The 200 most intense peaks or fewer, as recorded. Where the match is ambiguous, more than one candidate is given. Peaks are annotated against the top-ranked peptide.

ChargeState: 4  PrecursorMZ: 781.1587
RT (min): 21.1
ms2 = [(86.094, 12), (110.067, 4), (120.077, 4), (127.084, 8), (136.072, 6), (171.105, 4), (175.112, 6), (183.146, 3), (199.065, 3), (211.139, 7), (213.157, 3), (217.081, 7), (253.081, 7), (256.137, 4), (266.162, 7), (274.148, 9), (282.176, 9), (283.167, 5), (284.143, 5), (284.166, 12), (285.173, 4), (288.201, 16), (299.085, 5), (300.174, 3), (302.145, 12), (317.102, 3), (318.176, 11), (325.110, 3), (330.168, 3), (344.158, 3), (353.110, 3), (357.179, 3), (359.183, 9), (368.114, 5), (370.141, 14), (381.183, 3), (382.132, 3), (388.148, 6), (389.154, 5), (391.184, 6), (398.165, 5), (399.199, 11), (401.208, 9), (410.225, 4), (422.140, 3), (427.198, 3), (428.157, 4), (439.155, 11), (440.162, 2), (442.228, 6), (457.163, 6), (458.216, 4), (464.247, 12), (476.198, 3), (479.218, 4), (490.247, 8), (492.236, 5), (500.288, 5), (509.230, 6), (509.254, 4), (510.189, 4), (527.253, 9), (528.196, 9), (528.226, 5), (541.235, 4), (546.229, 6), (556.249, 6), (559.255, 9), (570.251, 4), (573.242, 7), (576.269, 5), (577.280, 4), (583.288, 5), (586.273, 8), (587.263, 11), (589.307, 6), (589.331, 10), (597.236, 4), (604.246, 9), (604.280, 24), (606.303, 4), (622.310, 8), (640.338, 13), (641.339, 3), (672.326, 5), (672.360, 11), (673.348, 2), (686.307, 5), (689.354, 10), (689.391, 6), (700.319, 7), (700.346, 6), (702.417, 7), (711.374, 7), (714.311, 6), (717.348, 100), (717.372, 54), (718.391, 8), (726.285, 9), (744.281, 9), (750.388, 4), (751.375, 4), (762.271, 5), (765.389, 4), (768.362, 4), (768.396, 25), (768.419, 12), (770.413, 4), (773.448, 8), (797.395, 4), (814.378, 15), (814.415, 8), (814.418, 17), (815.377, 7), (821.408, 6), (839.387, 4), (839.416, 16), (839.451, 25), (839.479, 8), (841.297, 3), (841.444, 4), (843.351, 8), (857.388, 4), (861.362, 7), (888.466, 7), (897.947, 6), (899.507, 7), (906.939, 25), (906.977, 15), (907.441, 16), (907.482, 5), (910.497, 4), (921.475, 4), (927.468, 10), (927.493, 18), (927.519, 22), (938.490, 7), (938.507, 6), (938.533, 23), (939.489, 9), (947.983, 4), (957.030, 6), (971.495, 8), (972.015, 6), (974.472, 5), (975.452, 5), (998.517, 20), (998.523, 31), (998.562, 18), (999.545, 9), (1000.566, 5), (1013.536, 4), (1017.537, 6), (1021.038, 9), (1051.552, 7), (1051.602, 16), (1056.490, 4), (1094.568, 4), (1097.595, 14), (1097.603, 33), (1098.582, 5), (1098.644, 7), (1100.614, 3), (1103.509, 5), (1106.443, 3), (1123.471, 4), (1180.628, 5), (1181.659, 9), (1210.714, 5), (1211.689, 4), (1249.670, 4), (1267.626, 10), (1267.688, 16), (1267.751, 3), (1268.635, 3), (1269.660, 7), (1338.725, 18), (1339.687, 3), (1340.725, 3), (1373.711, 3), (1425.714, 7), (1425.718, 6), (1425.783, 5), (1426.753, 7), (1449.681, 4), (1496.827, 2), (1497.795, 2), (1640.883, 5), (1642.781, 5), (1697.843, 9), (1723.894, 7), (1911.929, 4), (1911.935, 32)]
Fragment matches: 86.09 Imm-L/I | 266.16 y2-H2O | 284.17 y2 | 381.18 y3-H2O | 399.20 y3 | 509.25 y4-H2O | 527.25 y4 | 640.34 y5 | 641.34 y5 13C | 700.32 b6-H2O | 711.37 y6 | 750.39 y7-H2O | 751.38 y7-NH3 | 768.40 y7 | 797.40 b7-H2O | 839.45 y8 | 897.95 y19-NH3^2 | 921.48 y9-NH3 | 938.51 y9 | 998.52 y30^3 | 1051.60 y10 | 1097.60 y23^2 | 1098.58 b10 | 1180.63 y11 | 1211.69 b11 | 1249.67 y12-H2O | 1267.69 y12 | 1338.73 y13 | 1425.72 y14 | 1697.84 y18
Leading candidate: [Carbamidomethyl]-APYTDLPIAVLVNGGSASASEIVAGALQDHK - 70%; or APYTD[Carbamidomethyl]LPIAVLVNGGSASASEIVAGALQDHK - 5%
Localization is not certain.
Precursor neutral mass: 3120.606 Da

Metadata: The sample: organism: Helicobacter pylori. Digestion protease: trypsin.